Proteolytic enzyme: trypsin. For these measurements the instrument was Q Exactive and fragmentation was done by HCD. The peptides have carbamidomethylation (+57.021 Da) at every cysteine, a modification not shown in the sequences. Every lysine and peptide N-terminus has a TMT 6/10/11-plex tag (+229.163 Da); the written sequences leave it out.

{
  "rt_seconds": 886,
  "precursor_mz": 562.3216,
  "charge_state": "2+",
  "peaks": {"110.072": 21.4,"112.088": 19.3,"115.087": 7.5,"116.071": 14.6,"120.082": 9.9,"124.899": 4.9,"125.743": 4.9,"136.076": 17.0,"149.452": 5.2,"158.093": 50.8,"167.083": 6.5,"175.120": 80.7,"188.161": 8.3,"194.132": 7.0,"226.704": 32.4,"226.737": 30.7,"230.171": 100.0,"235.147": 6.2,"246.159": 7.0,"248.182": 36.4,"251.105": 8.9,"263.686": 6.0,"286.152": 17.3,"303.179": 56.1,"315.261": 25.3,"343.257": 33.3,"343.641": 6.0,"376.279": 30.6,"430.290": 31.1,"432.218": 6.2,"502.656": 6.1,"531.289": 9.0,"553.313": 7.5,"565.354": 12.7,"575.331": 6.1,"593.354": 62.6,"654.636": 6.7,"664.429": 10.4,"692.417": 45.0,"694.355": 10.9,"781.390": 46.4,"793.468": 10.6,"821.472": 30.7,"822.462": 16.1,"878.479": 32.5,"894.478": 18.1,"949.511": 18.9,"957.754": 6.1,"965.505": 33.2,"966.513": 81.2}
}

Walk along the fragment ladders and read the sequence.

Converting the precursor at m/z 562.3216 (2+) to neutral mass gives 1122.629 Da.

Here is the y series, read from the C-terminus and starting from water plus a proton (19.018):
y1 175.120: +156.102 = R
y2 246.159: +71.039 = A
y3 303.179: +57.020 = G
y4 432.218: +129.039 = E
y5 531.289: +99.071 = V
y6 694.355: +163.066 = Y
y7 781.390: +87.035 = S
Delta mass, final y ion to intact peptide (MH+): 342.25 = L/I with the terminal +229.16

We read the b series from the N-terminus, starting from a proton (1.007):
b1 343.257: +342.250 = L/I with the terminal +229.16
b2 430.290: +87.033 = S
b3 593.354: +163.064 = Y
b4 692.417: +99.063 = V
b5 821.472: +129.055 = E
b6 878.479: +57.007 = G
b7 949.511: +71.032 = A
Beyond the last b ion, up to the whole peptide (MH+, less water): 156.11 = R

Matched to LSYVEGAR, 1122.624 Da calc. The ladders do not distinguish L from I.

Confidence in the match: secure
Assigned peaks: immonium R-NH3 = 112.088; immonium Y = 136.076; y1-NH3 = 158.093; y1 = 175.120; cleaved tag = 230.171; y2 = 246.159; int(SY) = 251.105; y3-NH3 = 286.152; y3 = 303.179; a1 = 315.261; b1 = 343.257; b2 = 430.290; y4 = 432.218; y5 = 531.289; p-H2O++ = 553.313; a3 = 565.354; b3-H2O = 575.331; b3 = 593.354; a4 = 664.429; b4 = 692.417; y6 = 694.355; y7 = 781.390; a5 = 793.468; b5 = 821.472; b5 isotope = 822.462; b6 = 878.479; b7 = 949.511